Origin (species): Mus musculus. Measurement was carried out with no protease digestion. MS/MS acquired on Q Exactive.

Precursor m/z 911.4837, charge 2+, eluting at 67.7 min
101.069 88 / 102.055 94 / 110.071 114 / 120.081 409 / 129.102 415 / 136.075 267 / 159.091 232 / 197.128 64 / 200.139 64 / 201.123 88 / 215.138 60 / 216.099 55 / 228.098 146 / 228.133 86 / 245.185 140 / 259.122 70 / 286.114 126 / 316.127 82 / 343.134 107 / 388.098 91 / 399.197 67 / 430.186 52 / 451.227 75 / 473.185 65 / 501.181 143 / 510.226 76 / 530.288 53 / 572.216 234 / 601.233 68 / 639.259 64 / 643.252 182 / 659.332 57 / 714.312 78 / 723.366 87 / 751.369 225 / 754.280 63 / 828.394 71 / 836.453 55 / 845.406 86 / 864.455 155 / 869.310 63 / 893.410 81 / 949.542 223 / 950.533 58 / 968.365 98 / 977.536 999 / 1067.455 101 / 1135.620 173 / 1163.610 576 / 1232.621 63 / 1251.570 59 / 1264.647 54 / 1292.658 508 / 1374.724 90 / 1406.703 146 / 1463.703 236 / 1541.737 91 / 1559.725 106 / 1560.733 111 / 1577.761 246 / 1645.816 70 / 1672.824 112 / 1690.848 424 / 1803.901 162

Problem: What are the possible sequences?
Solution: SSATTFRLLWENGNLL (highly likely, 90%)

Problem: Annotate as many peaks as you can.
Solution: 245.185: y2; 530.288: y5; 659.332: y6; 845.406: y7; 751.369: b7; 864.455: b8; 977.536: b9; 1163.610: b10; 1292.658: b11; 1406.703: b12; 1577.761: b14; 1690.848: b15; 228.098: b3-H2O; 430.186: b5-H2O; 723.366: b13-H2O 2+; 1560.733: b14-NH3; 1672.824: b15-H2O; 836.453: a8; 949.542: a9; 1135.620: a10; 200.139: internal-NL-CO; 228.133: internal-NL; 286.114: internal-NGN; 316.127: internal-WE; 399.197: internal-NGNL; 102.055: imm(E); 120.081: imm(F); 159.091: imm(W)

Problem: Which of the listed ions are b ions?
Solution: b7, b8, b9, b10, b11, b12, b14 and b15.

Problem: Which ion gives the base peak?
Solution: m/z 977.536 is identified as b9, representing the first 9 residues (SSATTFRLL), charge 1+.

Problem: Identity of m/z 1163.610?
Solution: At m/z 1163.610 the ion is b10, which denotes the first 10 residues (SSATTFRLLW), charge 1+.

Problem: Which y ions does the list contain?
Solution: y2, y5, y6 and y7.